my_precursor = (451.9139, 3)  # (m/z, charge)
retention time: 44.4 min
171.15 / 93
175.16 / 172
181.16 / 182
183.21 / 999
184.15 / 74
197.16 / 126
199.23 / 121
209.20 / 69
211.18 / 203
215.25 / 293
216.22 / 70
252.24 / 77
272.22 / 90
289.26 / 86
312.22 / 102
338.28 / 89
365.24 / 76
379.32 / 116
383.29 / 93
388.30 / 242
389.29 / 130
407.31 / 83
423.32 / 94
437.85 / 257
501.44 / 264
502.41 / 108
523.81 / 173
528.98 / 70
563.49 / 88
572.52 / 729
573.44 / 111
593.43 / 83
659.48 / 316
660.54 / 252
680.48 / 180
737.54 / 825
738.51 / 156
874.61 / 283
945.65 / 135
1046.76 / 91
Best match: PLPTAHGSAVFTR
Probability correct: 0.99
Modified residues: none
Calculated mass: 1352.7201 Da
Precursor error: -0.2 ppm
Intensity explained: 57%
Measured neutral mass: 1352.720 Da
Order not shown by the fragments: P1-L2, A9-V10, F11-T12
Fragment annotation:
175.16 → y1
183.21 → a2
211.18 → b2
423.32 → y3
437.85 → y8++
523.81 → y10++
563.49 → y11-H2O++
572.52 → y11++
593.43 → y5
680.48 → y6
737.54 → y7
738.51 → y7 isotope
874.61 → y8
945.65 → y9
1046.76 → y10

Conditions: The proteins were cleaved with trypsin. Fragmentation was carried out by HCD. Expect fragment mass errors of up to 0.5 m/z.